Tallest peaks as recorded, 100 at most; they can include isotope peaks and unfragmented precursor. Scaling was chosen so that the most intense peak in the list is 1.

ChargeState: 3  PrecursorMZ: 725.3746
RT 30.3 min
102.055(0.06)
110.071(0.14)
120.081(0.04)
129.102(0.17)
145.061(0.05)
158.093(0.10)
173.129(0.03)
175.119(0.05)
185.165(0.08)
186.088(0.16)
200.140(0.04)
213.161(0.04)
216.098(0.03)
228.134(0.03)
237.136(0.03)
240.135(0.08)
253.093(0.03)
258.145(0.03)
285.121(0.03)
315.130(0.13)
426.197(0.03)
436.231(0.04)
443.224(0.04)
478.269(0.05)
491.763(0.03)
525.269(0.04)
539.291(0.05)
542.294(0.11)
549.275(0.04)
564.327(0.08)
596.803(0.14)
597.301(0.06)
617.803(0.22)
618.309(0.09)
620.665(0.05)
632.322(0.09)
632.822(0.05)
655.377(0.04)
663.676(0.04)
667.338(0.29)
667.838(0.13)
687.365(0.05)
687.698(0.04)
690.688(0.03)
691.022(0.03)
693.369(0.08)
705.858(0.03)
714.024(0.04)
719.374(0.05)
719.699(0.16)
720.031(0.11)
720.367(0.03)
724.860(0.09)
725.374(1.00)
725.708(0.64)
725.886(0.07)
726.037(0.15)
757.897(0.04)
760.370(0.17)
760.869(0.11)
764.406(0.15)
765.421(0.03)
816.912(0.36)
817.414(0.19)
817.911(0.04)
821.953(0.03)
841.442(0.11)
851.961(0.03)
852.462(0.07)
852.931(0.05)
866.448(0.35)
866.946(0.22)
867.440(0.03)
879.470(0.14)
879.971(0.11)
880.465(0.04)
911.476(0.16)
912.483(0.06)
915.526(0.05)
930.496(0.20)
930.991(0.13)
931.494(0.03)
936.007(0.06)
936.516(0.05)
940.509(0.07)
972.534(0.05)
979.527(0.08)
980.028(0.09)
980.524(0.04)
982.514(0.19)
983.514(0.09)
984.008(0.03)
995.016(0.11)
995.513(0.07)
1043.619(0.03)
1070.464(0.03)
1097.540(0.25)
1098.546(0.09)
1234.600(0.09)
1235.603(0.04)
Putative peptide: NAEKVIADVHDAFAEKFNR, probability 99%
Mods: none
Elemental formula: C96H148N28O30
Theoretical neutral mass: 2173.0916 Da
Precursor mass error: +4.8 ppm
Protein match: Pyruvate synthase subunit PorA (porA, Q6LX47)
Residues: 231-249
Protein's organism: Methanococcus maripaludis
Neutral mass: 2173.102 Da
Explained peaks:
102.055	Imm-E
110.071	Imm-H
120.081	Imm-F
158.093	a2
175.119	y1
185.165	int VI-28
186.088	b2
213.161	int VI
237.136	int VH
240.135	int EK-18
253.093	int HD
258.145	int EK
315.130	b3
426.197	b4-17
436.231	y3
443.224	b4
491.763	y8^2+
525.269	b5-17
539.291	b10^2+
542.294	b5
549.275	y9^2+
564.327	y4
596.803	b11^2+
597.301	b11^2+ iso1
617.803	y10^2+
618.309	y10^2+ iso1
620.665	y16^3+
632.322	b12^2+
632.822	b12^2+ iso1
655.377	b6
663.676	y17^3+
667.338	y11^2+
667.838	y11^2+ iso1
693.369	y5
705.858	b13^2+
719.374	prec-18^3+
719.699	prec-17^3+
720.031	prec-17^3+ iso1
720.367	prec-17^3+ iso2
725.374	prec^3+
725.708	prec^3+ iso1
726.037	prec^3+ iso2
760.370	y13^2+
760.869	y13^2+ iso1
764.406	y6
816.912	y14^2+
817.414	y14^2+ iso1
817.911	y14^2+ iso2
841.442	b8
866.448	y15^2+
866.946	y15^2+ iso1
867.440	y15^2+ iso2
911.476	y7
912.483	y7 iso1
930.496	y16^2+
930.991	y16^2+ iso1
931.494	y16^2+ iso2
940.509	b9
982.514	y8
983.514	y8 iso1
995.016	y17^2+
995.513	y17^2+ iso1
1097.540	y9
1098.546	y9 iso1
1234.600	y10
1235.603	y10 iso1

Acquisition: The study's record names Nitratidesulfovibrio vulgaris str. Hildenborough and Methanococcus maripaludis S2. Sample conditions: treatment: monoculture; material: whole cells; medium: CCMA medium, anaerobic, 37 °C; time: stationary phase. The protease here was trypsin. Acquisition details: instrument Orbitrap Exploris 480, fragmentation HCD.